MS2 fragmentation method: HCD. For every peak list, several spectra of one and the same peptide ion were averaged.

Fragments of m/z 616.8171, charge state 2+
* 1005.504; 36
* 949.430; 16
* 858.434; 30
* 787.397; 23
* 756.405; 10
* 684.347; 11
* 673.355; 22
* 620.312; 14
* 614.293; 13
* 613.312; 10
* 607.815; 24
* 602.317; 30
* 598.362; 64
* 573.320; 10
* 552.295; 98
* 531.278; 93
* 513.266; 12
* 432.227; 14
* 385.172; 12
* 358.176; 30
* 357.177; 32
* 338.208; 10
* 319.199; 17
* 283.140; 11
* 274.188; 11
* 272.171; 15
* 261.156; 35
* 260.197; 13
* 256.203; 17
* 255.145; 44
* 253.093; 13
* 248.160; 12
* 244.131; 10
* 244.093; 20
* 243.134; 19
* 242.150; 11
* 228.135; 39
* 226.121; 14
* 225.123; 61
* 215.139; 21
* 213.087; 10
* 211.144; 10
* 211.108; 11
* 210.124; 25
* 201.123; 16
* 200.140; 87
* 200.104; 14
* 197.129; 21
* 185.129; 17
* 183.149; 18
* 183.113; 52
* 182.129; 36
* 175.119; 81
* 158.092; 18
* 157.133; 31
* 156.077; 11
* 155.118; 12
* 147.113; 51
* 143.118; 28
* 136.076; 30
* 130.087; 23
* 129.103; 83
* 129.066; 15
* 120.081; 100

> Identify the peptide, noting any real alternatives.
QVFANAAPDATK, firm, 99%

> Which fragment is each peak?
| m/z | ion |
|---|---|
| 120.081 | immonium F |
| 129.103 | y1-18 |
| 130.087 | y1-17 |
| 147.113 | y1 |
| 200.140 | a2 |
| 210.124 | b2-18 |
| 211.108 | b2-17 |
| 228.135 | b2 |
| 248.160 | y2 |
| 319.199 | y3 |
| 358.176 | b3-17 |
| 385.172 | internal PDAT |
| 432.227 | internal VFAN |
| 513.266 | y5-18 |
| 531.278 | y5 |
| 602.317 | y6 |
| 607.815 | parent-18(2+) |
| 613.312 | b6-18 |
| 614.293 | b6-17 |
| 673.355 | y7 |
| 684.347 | b7-18 |
| 787.397 | y8 |
| 858.434 | y9 |
| 1005.504 | y10 |

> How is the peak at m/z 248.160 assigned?
The annotation at m/z 248.160 is y2, which stands for the last 2 residues (TK), charge 1+.

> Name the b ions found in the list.
b2.

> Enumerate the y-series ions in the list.
y1, y2, y3, y5, y6, y7, y8, y9 and y10.

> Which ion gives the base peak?
m/z 120.081 represents immonium F, namely the immonium ion of phenylalanine.